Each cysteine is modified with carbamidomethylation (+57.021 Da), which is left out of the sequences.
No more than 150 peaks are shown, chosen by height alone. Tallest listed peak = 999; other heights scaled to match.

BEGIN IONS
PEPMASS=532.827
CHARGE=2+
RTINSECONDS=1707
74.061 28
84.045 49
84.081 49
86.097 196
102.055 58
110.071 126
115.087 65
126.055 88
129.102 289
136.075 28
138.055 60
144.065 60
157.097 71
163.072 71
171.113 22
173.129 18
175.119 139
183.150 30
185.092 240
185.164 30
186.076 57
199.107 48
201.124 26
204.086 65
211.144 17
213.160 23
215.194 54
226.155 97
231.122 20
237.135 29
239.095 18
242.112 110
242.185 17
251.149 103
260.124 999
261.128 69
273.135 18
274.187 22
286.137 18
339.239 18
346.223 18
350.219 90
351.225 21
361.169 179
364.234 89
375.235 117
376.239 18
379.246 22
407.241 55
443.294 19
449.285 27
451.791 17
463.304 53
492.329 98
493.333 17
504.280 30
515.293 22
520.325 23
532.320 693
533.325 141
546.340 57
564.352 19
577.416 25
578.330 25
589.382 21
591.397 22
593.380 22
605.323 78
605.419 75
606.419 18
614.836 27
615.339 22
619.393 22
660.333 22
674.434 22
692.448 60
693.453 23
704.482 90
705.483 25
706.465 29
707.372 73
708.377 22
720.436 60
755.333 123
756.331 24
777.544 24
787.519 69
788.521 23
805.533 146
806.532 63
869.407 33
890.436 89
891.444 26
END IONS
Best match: LKHLIVTPSG
Confidence in the match: high, 99%
Modified residues: none; Calculated monoisotopic mass: 1063.6390 Da; Explained intensity: 39%; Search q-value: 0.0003; Taxon: Homo sapiens; Termini: one end was not made by the enzyme; Residues the ladder does not order: L1-K2, S9-G10
Fragment annotation:
m/z 74.061: imm T
m/z 84.081: imm K-NH3
m/z 86.097: imm L/I
m/z 110.071: imm H
m/z 163.072: y2
m/z 242.112: y3-H2O
m/z 242.185: b2
m/z 260.124: y3
m/z 261.128: y3 isotope
m/z 361.169: y4
m/z 364.234: int. HLI
m/z 379.246: b3
m/z 451.791: b8++
m/z 463.304: int. HLIV
m/z 492.329: b4
m/z 493.333: b4 isotope
m/z 577.416: a5
m/z 605.419: b5
m/z 606.419: b5 isotope
m/z 704.482: b6
m/z 705.483: b6 isotope
m/z 787.519: b7-H2O
m/z 788.521: b7-H2O isotope
m/z 805.533: b7
m/z 806.532: b7 isotope

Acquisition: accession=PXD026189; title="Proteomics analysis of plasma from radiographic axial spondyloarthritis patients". Organism of origin: Homo sapiens. Proteins were digested with trypsin. Run on Q Exactive HF.